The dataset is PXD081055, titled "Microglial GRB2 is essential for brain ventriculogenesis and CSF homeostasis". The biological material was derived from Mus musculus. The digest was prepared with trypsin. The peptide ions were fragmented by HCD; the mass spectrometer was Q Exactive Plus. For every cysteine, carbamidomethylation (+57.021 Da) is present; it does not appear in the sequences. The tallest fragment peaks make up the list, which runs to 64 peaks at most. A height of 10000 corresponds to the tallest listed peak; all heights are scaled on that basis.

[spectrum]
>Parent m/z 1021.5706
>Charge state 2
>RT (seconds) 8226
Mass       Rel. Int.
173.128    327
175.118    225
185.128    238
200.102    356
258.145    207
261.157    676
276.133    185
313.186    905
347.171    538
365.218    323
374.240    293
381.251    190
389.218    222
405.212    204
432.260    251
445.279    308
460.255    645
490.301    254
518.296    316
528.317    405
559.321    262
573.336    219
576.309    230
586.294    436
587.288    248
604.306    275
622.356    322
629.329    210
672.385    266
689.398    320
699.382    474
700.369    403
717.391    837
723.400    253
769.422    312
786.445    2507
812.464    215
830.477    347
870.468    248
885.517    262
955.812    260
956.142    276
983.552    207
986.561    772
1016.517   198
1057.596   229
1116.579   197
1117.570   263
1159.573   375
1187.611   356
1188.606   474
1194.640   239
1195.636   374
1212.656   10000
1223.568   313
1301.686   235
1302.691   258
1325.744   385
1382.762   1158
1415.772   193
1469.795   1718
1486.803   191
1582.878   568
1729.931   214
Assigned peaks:
1212.656 y11
786.445 y7
1469.795 y14
1382.762 y13
313.186 b3
717.391 b7
986.561 y9
261.157 int. FL
460.255 b4
1582.878 y15
347.171 int. AQF
699.382 b7-H2O
700.369 b7-NH3
1325.744 y12
1195.636 y11-NH3
200.102 int. AQ
830.477 b8
689.398 y6
769.422 y7-NH3
885.517 y8
432.260 a4
1194.640 y11-H2O
185.128 b2
576.309 y5
175.118 y1
389.218 int. QFL
573.336 b5
812.464 b8-H2O
1729.931 y16
258.145 int. LSG
405.212 int. FLSG
276.133 int. QF
Potential peptides:
- IAQFLSGIPETVPLSTVNR [confident]
Chemical formula: C92H152N24O28 | Calculated mass: 2041.1208 Da | Precursor mass error: +2.9 ppm | Matched intensity: 75% | Cleavages seen: 13 of 18 | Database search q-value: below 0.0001 | Neutral mass: 2041.127 Da | Residues whose order the peaks leave open: I1-A2, P9-E10, S15-N18